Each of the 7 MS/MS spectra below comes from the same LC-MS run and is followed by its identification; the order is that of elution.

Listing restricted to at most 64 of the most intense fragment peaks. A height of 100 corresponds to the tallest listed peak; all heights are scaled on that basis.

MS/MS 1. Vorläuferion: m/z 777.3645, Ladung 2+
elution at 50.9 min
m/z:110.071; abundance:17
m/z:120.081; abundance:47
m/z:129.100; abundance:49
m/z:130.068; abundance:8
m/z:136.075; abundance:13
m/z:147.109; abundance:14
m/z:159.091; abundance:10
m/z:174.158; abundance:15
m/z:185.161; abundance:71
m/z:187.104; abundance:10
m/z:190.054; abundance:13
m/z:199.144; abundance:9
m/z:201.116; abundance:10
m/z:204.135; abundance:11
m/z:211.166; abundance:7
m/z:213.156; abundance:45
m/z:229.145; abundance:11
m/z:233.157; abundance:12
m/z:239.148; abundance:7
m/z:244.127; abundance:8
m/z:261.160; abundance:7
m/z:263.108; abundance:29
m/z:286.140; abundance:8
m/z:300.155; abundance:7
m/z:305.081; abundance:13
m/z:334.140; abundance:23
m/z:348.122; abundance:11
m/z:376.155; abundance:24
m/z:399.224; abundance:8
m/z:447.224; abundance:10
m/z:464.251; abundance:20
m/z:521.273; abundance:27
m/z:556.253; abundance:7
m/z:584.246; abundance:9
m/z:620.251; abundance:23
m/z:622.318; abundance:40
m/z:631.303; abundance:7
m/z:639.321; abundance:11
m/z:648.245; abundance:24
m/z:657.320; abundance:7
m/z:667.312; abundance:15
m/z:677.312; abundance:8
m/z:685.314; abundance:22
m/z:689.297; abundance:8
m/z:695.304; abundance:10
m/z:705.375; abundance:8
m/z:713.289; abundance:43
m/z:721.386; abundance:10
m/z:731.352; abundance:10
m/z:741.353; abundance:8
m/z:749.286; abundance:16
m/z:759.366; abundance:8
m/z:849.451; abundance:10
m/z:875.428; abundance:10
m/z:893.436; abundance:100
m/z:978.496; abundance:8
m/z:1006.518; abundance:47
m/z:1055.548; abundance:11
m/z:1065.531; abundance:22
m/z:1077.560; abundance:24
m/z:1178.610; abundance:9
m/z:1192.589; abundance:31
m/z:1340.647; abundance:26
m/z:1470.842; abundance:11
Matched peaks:
- y8, 849.451
- y9, 978.496
- y10, 1065.531
- y11, 1178.610
- b1, 190.054
- b2, 305.081
- a3, 348.122
- imm(F), 120.081
Proposed peptide: [Acetyl]-M[Oxidation]DALSEANGTFALR, 90%

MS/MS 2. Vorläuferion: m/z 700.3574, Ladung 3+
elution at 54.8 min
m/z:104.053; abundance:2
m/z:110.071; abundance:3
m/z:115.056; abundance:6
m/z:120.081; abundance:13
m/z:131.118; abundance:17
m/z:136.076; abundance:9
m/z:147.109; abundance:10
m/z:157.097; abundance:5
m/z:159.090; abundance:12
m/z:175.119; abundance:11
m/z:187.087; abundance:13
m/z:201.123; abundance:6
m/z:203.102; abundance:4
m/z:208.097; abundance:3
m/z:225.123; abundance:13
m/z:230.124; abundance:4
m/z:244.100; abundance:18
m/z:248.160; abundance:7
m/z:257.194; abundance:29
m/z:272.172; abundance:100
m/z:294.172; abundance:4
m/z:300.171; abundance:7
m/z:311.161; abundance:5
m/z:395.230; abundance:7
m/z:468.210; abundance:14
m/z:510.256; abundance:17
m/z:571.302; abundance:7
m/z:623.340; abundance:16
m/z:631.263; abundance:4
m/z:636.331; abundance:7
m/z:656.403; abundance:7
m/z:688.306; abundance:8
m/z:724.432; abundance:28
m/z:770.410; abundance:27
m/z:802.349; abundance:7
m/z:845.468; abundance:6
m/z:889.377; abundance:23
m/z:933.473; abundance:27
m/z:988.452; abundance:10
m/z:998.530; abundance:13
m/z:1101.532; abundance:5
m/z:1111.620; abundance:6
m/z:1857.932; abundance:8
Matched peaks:
- y1, 175.119
- y2, 272.172
- y5, 688.306
- y6, 802.349
- y7, 889.377
- y8, 988.452
- y9, 1101.532
- y15, 1857.932
- b8, 998.530
- b9, 1111.620
- b2-17, 225.123
- imm(W), 159.090
Proposed peptide: LQWLVDKDIVSNWDDPR, 99%

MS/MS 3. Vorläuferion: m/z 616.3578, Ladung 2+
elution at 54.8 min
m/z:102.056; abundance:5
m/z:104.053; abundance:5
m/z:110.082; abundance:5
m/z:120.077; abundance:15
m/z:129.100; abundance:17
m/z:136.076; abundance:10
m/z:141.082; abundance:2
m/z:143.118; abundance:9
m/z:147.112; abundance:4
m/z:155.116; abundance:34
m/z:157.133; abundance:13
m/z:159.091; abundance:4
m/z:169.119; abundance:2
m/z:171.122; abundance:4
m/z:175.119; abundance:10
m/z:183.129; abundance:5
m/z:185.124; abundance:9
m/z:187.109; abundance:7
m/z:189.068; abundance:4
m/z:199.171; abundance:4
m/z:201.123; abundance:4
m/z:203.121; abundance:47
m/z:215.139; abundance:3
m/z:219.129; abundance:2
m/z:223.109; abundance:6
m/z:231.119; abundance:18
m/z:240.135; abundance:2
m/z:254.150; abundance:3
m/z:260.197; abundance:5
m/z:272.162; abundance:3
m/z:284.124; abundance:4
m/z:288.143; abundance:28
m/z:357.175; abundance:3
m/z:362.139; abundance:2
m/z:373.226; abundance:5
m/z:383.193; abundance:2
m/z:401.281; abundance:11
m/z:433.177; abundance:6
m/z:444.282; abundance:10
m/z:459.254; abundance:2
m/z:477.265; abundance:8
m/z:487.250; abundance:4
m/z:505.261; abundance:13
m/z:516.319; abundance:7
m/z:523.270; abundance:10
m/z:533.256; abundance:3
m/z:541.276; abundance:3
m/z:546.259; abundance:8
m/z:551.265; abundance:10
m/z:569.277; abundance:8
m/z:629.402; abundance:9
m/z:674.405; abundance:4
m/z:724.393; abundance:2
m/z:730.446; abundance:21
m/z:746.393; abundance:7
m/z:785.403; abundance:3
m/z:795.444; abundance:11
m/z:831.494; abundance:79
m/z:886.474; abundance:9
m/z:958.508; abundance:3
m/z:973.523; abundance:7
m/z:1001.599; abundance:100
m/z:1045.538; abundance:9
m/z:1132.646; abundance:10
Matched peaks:
- y1, 175.119
- y3, 401.281
- y4, 516.319
- y5, 629.402
- y6, 730.446
- y7, 831.494
- y9, 1001.599
- y10, 1132.646
- b2, 231.119
- b3, 288.143
- a2, 203.121
- internal-MG, 189.068
- internal-IT, 215.139
- imm(M), 104.053
Proposed peptide: VMGITTLDIIR, 99%
Likely also present: ALSYGFFPSLK [z=2] - y1 147.112, y2 260.197, b3 272.162, y4 444.282, y7 795.444, y8 958.508, y9 1045.538

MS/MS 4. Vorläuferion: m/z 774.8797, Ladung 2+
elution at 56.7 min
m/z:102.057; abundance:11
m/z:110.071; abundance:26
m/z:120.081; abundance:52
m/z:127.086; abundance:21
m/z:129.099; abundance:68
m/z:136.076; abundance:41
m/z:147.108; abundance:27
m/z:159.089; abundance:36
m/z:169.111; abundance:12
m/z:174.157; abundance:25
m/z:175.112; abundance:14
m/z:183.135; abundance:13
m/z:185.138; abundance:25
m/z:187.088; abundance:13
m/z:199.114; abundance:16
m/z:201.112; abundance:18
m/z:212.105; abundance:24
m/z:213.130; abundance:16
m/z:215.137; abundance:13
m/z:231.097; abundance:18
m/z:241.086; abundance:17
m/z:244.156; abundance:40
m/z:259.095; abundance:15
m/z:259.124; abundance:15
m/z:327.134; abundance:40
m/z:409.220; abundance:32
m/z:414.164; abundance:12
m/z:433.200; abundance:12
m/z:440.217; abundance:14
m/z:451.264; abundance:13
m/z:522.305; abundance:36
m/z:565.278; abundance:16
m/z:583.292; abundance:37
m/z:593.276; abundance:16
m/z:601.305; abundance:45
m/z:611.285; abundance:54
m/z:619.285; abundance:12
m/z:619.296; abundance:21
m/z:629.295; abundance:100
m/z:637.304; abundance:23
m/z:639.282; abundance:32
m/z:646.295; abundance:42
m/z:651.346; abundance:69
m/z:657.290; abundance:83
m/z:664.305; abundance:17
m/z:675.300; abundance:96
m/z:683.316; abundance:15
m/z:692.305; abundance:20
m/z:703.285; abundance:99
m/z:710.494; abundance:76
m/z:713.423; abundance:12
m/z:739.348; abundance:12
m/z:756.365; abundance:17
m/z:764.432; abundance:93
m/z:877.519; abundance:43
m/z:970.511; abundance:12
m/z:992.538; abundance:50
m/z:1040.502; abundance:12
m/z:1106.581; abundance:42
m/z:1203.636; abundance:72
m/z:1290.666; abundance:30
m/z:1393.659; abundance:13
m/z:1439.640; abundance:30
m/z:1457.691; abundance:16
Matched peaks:
- y3, 409.220
- y4, 522.305
- y5, 651.346
- y6, 764.432
- y7, 877.519
- y8, 992.538
- y9, 1106.581
- y10, 1203.636
- y11, 1290.666
- b2, 259.095
- b2-18, 241.086
- a1, 102.057
- a2, 231.097
- internal-SPND, 414.164
- internal-PNDL, 440.217
- imm(F), 120.081
Proposed peptide: EESPNDLLELSFR, 99%

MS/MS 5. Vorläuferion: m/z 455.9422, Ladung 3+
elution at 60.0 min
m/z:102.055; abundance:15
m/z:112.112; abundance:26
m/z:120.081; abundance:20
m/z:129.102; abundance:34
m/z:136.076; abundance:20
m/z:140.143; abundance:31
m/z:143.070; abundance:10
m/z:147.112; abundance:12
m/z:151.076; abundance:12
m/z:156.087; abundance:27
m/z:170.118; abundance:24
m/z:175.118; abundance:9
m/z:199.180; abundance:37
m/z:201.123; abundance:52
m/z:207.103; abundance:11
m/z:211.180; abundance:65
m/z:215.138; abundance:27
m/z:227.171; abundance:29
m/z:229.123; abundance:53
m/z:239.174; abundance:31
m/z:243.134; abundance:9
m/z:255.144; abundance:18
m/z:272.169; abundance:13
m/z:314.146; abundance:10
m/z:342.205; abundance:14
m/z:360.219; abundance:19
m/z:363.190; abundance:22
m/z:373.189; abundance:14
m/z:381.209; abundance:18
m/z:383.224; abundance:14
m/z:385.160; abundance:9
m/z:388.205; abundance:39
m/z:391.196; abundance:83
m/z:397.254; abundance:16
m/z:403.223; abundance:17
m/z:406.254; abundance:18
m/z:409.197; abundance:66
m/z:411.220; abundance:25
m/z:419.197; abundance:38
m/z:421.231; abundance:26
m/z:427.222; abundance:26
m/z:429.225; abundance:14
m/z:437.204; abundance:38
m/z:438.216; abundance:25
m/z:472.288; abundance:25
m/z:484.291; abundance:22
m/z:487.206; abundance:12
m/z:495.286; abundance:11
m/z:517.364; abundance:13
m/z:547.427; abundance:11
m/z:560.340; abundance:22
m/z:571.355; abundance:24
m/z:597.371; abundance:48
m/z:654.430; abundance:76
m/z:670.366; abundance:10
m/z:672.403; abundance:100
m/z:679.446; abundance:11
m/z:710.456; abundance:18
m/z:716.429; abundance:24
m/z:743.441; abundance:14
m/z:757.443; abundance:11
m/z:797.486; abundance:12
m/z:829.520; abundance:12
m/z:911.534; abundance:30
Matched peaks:
- y1, 147.112
- y3, 397.254
- y4, 484.291
- y5, 597.371
- y6, 710.456
- y7, 797.486
- y8, 911.534
- b3, 342.205
- y1-18, 129.102
- y10-18^2, 560.340
- a2, 201.123
- imm(E), 102.055
Proposed peptide: VELLNSLLSHLK, 90%

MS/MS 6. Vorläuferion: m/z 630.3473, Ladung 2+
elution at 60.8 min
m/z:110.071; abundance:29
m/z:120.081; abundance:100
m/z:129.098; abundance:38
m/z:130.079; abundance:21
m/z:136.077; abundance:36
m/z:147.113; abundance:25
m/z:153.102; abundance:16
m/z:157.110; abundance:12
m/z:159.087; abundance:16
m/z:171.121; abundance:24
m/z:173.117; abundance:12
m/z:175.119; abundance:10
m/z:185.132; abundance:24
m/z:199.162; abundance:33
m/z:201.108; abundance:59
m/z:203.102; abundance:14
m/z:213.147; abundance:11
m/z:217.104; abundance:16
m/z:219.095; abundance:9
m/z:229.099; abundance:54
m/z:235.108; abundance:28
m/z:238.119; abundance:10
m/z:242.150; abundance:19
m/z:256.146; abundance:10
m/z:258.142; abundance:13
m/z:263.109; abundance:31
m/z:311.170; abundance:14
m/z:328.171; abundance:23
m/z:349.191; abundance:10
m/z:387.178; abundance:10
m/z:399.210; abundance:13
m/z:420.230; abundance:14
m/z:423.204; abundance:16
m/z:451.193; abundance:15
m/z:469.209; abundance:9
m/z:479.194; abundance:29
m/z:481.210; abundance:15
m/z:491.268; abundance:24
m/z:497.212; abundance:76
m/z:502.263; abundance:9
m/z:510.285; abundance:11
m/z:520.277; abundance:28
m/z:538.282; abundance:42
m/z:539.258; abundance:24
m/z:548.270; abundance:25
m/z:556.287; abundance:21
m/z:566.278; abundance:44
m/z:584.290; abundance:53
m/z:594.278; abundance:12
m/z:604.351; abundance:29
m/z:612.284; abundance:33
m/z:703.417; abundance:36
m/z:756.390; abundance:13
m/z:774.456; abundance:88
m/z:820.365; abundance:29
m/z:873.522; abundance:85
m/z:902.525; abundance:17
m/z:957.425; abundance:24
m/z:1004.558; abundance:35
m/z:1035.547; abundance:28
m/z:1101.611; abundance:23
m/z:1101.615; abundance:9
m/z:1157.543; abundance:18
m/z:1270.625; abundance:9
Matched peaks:
- y1, 147.113
- y3, 349.191
- y4, 420.230
- y5, 491.268
- y6, 604.351
- y7, 703.417
- y8, 774.456
- y9, 873.522
- y10, 1004.558
- y11, 1101.615
- b3-18, 238.119
- internal-PMV, 328.171
Proposed peptide: ASPMVAVLAAAMK, 99%

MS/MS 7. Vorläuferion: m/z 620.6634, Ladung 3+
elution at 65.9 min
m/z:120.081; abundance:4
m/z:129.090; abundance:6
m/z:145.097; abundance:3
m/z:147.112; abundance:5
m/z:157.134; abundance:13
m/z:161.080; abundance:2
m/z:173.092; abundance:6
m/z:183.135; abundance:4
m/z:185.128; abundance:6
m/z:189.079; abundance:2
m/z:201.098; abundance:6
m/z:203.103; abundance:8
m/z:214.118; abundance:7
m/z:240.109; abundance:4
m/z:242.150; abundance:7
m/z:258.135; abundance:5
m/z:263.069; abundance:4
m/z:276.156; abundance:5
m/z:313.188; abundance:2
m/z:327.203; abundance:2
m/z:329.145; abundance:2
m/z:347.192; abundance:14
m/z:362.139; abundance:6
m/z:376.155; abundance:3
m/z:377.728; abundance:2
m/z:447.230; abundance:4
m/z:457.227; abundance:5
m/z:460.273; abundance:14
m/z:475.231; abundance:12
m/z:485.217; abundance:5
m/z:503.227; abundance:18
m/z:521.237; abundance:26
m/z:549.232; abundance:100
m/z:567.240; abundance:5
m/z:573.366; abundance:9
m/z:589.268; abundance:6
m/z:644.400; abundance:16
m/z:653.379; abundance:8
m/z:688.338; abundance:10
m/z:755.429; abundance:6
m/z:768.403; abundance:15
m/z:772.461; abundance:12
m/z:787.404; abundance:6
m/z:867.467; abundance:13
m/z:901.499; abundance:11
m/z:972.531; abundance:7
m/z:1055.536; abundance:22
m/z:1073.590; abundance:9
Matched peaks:
- y1, 147.112
- y2, 276.156
- y3, 347.192
- y4, 460.273
- y5, 573.366
- y6, 644.400
- y7, 772.461
- y8, 901.499
- y9, 972.531
- y10, 1073.590
- b3, 214.118
- b4, 327.203
- b6, 589.268
- b7, 688.338
- b8, 787.404
- y7-17, 755.429
- y7-18^2, 377.728
- internal-QAI, 313.188
- internal-AEQ, 329.145
- internal-M[Oxidation]DV, 362.139
- internal-IM[Oxidation]D, 376.155
Proposed peptide: GGVIM[Oxidation]DVVTAEQAIIAEK, 99%
Likely also present: ALGMVDAFIFR [z=2] - b2 185.128, b3 242.150, y5 653.379, y6 768.403, y9 1055.536

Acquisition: Digestion of the proteins employed trypsin.